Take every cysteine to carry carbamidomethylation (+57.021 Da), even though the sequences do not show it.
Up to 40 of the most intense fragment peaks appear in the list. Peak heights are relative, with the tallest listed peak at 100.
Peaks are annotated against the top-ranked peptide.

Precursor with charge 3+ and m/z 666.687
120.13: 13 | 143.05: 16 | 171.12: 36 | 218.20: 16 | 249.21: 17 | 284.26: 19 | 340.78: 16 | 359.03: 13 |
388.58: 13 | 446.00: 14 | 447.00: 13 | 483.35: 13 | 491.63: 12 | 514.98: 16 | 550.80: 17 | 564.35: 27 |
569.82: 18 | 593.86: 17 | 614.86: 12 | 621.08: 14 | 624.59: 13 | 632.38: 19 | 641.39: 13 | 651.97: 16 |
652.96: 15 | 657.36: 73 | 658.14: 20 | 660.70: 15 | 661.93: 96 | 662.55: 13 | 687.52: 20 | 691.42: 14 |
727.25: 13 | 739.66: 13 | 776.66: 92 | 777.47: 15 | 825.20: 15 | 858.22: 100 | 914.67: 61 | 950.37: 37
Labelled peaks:
| m/z | ion |
|---|---|
| 564.35 | y4 |
| 569.82 | y9(2+) |
| 691.42 | y11(2+) +QD |
| 776.66 | y13(2+) +GL |
| 858.22 | y14(2+) +Y |
| 914.67 | y15(2+) +L |
| 950.37 | y16(2+) +A |
| 171.12 | b2 +VA |
| 284.26 | b3 +L |
| 143.05 | a2 |
| 120.13 | Imm-F |
Best hit: VALYGLQDGRVFDFIER - high, 99%
PTMs: none
Bond coverage: 7 of 16
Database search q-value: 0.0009
Precursor neutral mass: 1997.039 Da
Order not shown by the fragments: G5-L6, Q7-D8, G9-D13, F14-R17

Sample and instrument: Sample from Methylorubrum extorquens PA1. Sample conditions: strain: PA1; material: bacterial cells; setting: in planta (Arabidopsis thaliana phyllosphere). The protein sample was treated with trypsin for digestion. MS2 spectra: HCD, acquired on Orbitrap Fusion. Low-resolution MS/MS; allow 0.5 m/z on fragment masses.